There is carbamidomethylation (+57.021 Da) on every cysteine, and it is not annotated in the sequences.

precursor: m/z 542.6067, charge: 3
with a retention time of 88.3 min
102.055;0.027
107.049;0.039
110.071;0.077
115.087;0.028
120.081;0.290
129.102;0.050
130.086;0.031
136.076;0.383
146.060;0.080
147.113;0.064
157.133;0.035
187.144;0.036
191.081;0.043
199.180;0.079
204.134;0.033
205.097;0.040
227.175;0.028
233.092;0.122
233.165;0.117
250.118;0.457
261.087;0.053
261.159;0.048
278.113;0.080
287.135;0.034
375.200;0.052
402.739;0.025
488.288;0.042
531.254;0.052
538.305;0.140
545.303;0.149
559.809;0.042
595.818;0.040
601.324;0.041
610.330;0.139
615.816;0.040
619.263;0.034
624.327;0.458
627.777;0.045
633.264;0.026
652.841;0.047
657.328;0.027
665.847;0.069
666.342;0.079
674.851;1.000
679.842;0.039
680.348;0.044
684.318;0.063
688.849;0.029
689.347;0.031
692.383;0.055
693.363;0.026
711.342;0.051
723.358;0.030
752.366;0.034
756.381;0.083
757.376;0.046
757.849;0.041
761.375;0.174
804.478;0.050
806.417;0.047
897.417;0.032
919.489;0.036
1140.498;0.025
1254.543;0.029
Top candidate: NYTGDRLNFGLARE [0.99]
Modified residues: none
Elemental formula: C70H108N22O23
Protein match: Triokinase/FMN cyclase (TKFC, Q3LXA3)
Organism: Homo sapiens
Assigned peaks:
imm. E: 102.06
imm. F: 120.08
imm. Y: 136.08
internal-FG: 205.10
a_2+: 250.12
b_2-NH3+: 261.09
b_2+: 278.11
y_2-NH3+: 287.14
y_3+: 375.20
y_4+: 488.29
y_9++: 538.31
y_5+: 545.30
y_10++: 595.82
y_11-NH3++: 615.82
y_11++: 624.33
y_12-H2O++: 665.85
y_12-NH3++: 666.34
y_12++: 674.85
y_6+: 692.38
y_13++: 756.38
y_7+: 806.42
y_8+: 919.49

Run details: Taxon: Homo sapiens. Ions fragmented via HCD.